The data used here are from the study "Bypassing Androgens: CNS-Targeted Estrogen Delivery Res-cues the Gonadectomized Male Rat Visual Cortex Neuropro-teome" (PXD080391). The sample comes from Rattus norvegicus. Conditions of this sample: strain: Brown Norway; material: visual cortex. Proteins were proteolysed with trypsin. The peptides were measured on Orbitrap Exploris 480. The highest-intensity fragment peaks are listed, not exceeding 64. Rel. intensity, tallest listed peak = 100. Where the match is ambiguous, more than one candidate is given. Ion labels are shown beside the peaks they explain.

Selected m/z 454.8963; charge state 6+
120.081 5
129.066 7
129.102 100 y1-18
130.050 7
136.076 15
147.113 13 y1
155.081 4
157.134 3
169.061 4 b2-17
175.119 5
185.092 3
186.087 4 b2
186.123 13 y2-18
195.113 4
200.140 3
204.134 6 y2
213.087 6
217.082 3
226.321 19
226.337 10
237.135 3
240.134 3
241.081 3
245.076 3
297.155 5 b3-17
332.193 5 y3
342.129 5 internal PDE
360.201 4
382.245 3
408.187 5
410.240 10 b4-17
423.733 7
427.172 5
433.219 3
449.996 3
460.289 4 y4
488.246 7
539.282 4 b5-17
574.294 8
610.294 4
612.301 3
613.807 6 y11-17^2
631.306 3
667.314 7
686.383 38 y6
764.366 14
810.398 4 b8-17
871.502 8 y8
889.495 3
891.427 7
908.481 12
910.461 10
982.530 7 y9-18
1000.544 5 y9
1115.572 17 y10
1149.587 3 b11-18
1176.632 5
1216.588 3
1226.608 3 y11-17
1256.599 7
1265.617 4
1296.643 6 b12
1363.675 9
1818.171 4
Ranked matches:
  QGKLEEAAKPDEQGQDEGKPEKQGK (90%)
Mods: none; Formula: C113H186N34O44; Explained intensity: 52%; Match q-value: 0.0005; From protein: Transcription elongation factor A like 3 (Tceal6, M0RBL8); Position in protein: 45-69; Organism: Rattus norvegicus; Residues the ladder does not order: Q1-G2, K3-E12, Q13-Q15, G18-K19, P20-E21